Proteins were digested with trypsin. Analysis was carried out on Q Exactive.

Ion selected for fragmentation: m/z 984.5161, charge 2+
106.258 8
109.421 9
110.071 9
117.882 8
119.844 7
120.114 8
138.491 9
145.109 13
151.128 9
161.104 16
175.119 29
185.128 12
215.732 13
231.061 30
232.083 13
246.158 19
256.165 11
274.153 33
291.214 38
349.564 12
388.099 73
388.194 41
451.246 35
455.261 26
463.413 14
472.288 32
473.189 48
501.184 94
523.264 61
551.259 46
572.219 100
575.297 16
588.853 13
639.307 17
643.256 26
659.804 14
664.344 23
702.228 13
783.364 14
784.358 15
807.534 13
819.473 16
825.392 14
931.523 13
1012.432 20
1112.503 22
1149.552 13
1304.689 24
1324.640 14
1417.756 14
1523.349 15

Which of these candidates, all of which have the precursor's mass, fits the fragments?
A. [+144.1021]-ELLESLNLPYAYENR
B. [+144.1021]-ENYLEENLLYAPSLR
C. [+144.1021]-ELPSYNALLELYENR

Selected: B, [+144.1021]-ENYLEENLLYAPSLR. A count of matched b and y ions gives 2 for A, 10 for B and 2 for C.

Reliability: very strong
Explained peaks: 175.119 y1, 472.288 y4, 819.473 y7, 1304.689 y11, 1417.756 y12, 274.153 b1, 388.194 b2, 551.259 b3, 664.344 b4, 1149.552 b8, 455.261 y4-NH3, 246.158 a1, 523.264 a3, 145.109 whole tag